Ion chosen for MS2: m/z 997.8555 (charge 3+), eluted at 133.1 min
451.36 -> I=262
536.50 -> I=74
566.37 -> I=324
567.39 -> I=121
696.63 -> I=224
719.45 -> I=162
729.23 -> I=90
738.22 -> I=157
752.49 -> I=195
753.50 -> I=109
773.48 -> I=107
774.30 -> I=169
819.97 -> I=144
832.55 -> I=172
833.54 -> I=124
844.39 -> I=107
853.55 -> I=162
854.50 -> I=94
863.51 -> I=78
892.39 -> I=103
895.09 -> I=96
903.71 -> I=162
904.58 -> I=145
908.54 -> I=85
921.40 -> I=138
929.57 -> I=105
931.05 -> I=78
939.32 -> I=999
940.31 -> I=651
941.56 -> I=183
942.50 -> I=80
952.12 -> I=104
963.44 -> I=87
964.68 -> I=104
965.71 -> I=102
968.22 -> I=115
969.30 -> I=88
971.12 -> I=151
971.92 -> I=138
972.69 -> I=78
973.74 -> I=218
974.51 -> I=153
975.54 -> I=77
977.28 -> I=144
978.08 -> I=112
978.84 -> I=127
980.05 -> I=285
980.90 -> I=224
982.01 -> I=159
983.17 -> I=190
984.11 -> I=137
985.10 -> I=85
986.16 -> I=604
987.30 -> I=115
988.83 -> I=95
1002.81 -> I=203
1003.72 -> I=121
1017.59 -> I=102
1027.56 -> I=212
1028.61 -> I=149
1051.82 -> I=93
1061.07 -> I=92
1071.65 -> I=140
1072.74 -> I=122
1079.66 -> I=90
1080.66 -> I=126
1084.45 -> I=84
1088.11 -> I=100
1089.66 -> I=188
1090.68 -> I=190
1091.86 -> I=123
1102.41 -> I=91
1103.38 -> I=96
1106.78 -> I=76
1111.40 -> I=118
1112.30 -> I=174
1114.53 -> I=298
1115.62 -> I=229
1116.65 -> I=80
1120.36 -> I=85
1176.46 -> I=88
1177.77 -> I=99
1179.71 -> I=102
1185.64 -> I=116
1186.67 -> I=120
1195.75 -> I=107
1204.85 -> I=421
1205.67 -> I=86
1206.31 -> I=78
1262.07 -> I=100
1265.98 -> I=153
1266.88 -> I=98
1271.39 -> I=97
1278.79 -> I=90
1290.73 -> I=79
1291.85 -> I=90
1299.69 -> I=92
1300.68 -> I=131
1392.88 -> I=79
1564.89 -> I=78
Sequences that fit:
- [TMTpro]-VSEVIGTVSN[Deamidated]TTAQNASSSTWDK[TMTpro], probability 0.60
- [TMTpro]-VSEVIGTVSNTTAQN[Deamidated]ASSSTWDK[TMTpro], probability 0.20
- [TMTpro]-VSEVIGTVSNTTAQ[Deamidated]NASSSTWDK[TMTpro], probability 0.10
Species: Homo sapiens
Peak annotations, assuming the first: {"451.36": "y(1)", "566.37": "y(2)", "567.39": "y(2) isotope", "719.45": "b(4)", "752.49": "y(3)", "753.50": "y(3) isotope", "832.55": "b(5)", "853.55": "y(4)", "854.50": "y(4) isotope", "908.54": "y(14)(2+)", "939.32": "b(16)(2+)", "952.12": "y(15)(2+)", "983.17": "b(17)(2+)", "1027.56": "y(6)", "1028.61": "y(6) isotope", "1071.65": "b(8)-18 or y(18)-18(2+)", "1080.66": "y(18)(2+)", "1089.66": "b(8)", "1114.53": "y(7)", "1115.62": "y(7) isotope", "1185.64": "y(8)", "1186.67": "y(20)(2+)", "1204.85": "b(21)-18(2+)", "1271.39": "b(22)(2+)", "1299.69": "y(9)", "1392.88": "b(11)", "1564.89": "b(13)"}

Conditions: The sample was obtained from Homo sapiens. The sample: strain: HEK293A; material: cells; extract: streptavidin pulldown of biotinylated proteins; multiplexed conditions: Galphaq(Q209L)-TurboID, Galphaq(wild type)-TurboID, TurboID-CaaX control. Protease used: trypsin. The measurements used Orbitrap Fusion as the mass spectrometer and CID for fragmentation. Fragment m/z values are accurate only to about 0.5.